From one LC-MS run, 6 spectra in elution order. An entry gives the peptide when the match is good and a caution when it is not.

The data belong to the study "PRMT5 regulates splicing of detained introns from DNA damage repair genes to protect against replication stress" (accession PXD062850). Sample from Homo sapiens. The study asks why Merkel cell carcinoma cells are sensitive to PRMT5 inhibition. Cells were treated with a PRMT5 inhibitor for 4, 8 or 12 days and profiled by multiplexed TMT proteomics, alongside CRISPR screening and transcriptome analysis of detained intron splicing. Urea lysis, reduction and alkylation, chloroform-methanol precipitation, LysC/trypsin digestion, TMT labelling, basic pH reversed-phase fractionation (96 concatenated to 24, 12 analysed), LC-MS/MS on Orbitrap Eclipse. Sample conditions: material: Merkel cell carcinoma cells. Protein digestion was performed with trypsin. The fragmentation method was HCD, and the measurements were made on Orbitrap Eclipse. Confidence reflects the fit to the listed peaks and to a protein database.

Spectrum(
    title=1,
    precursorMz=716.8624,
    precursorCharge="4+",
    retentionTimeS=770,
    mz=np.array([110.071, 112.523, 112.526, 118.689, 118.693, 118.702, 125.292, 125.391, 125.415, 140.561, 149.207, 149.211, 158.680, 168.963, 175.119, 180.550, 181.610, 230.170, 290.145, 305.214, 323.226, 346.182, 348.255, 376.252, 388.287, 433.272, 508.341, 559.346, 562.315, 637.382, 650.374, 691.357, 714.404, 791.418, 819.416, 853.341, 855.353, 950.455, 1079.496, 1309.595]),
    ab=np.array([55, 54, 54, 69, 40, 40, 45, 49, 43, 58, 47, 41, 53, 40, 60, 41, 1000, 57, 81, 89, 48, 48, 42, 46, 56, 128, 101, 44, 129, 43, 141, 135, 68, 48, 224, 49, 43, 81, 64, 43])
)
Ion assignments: 305.214 tag ion; 433.272 b1; 508.341 y2; 562.315 b2; 637.382 y3; 650.374 y6^2; 691.357 b3; 714.404 y7^2; 791.418 a4; 819.416 b4; 950.455 b5; 1079.496 b6; 1309.595 b8
Top hit: (tmtpro)-QEEQMETEQQN(deam)K(tmtpro)DEGK(tmtpro)
ID confidence: 95%
Error: -4.3 ppm | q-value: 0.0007 | Source protein: PC4 and SFRS1-interacting protein (PSIP1, O75475)

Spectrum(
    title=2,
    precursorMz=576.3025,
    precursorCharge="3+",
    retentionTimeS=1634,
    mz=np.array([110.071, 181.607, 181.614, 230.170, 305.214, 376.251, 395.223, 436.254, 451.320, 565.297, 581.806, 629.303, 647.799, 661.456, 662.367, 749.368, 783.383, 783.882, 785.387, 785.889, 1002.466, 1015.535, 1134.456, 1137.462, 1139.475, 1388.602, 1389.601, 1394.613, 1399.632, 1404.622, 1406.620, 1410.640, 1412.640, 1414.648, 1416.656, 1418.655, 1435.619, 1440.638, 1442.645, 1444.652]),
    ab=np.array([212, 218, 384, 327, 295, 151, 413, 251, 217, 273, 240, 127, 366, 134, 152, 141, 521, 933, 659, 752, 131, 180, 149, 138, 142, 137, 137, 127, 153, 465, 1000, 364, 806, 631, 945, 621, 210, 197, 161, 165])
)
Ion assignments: 305.214 tag ion; 436.254 b1; 451.320 y1; 565.297 b2; 581.806 y7^2; 1015.535 y6
Top hit: (tmtpro)-MEFPESQTK(tmtpro) plus a sodium ion in place of a proton (+21.982 Da), site not determined
ID confidence: 40%

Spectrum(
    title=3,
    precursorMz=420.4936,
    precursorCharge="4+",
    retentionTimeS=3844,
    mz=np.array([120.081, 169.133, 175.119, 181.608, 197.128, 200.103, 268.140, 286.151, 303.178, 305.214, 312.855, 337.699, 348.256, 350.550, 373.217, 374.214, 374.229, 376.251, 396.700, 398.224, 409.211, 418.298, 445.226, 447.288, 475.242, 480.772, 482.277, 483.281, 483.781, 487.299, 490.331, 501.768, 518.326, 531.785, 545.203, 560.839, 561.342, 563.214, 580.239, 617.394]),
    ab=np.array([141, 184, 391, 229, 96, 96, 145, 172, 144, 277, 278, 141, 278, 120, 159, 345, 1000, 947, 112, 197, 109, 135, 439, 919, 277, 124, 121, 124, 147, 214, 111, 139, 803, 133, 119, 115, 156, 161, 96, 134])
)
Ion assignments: 169.133 internal PV-CO; 175.119 y1; 197.128 internal PV; 200.103 internal AQ; 286.151 y2-NH3; 303.178 y2; 305.214 tag ion; 348.256 a1; 374.214 y3; 376.251 b1; 447.288 b2; 475.242 y8^2; 487.299 y4; 490.331 a3; 518.326 b3; 531.785 y9^2; 617.394 b4
Top hit: (tmtpro)-AAAVLPVLDLAQR and a calcium ion in place of two protons (+37.947 Da), position not fixed by the fragments
ID confidence: 90%
Source protein: NADH dehydrogenase [ubiquinone] flavoprotein 2, mitochondrial (NDUFV2, P19404)

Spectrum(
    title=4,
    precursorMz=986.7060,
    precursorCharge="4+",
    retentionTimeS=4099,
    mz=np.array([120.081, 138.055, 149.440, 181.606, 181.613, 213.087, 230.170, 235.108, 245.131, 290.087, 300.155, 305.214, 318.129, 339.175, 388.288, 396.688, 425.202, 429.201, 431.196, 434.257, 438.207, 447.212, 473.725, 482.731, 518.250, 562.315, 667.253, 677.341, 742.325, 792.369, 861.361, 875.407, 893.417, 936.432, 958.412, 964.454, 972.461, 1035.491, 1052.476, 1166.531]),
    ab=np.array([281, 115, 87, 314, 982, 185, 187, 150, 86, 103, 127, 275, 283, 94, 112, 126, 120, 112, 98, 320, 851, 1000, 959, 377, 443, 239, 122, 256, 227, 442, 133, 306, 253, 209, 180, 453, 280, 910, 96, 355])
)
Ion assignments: 120.081 imm F; 213.087 internal PD; 245.131 internal ML; 300.155 internal LAD; 305.214 tag ion; 318.129 y3; 425.202 internal PPTE; 431.196 internal MLAD; 434.257 b1; 562.315 b2; 677.341 b3; 742.325 y7; 792.369 b4; 875.407 y13^2; 893.417 b5; 936.432 y9; 964.454 b6; 972.461 y15^2; 1035.491 b7; 1052.476 y16^2; 1166.531 b8
Top hit: (tmtpro)-EQDDTAAMLADFIDC(cam)PPDDEK(tmtpro)PPPPTEPDS + a sodium ion in place of a proton (+21.982 Da) (site open)
ID confidence: 40%

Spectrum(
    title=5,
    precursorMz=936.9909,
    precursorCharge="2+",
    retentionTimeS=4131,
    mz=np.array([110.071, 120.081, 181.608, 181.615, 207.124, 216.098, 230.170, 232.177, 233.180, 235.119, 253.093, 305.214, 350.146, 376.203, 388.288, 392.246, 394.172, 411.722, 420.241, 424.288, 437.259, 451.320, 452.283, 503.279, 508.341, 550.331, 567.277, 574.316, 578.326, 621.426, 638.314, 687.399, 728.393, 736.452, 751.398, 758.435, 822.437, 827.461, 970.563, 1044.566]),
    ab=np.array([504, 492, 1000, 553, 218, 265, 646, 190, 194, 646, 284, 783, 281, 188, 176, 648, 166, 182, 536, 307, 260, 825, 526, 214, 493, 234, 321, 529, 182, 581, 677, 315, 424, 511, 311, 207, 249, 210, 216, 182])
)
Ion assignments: 120.081 imm F; 305.214 tag ion; 424.288 a1; 451.320 y1; 452.283 b1; 728.393 b3; 827.461 b4
Top hit: (tmtpro)-FFEVFDN(deam)SMK(tmtpro)
ID confidence: 40%

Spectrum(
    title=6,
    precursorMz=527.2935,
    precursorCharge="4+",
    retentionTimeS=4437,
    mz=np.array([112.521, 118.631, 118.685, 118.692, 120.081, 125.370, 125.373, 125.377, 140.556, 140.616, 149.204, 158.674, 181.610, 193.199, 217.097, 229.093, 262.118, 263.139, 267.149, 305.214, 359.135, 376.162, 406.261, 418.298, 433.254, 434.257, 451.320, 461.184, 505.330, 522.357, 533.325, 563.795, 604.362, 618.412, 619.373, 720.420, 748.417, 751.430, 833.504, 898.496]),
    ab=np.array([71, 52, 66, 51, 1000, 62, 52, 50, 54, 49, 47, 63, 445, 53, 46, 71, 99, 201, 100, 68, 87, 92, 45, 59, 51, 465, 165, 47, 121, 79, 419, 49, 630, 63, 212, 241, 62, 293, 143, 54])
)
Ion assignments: 120.081 imm F; 229.093 internal NN; 262.118 internal FN; 305.214 tag ion; 376.162 internal FNN; 406.261 a1; 434.257 b1; 451.320 y1; 505.330 a2; 522.357 y2; 533.325 b2; 604.362 b3; 619.373 y3; 720.420 y4; 751.430 b4; 833.504 y5; 898.496 b5
Top hit: (tmtpro)-EVAFFNNFLTD(-h2o)AK(tmtpro)
ID confidence: 80%
Other contenders: (tmtpro)-EVAFFNNFLT(-h2o)DAK(tmtpro) [5%]
These differ only in where the modification sits.
Source protein: Serrate RNA effector molecule homolog (SRRT, Q9BXP5)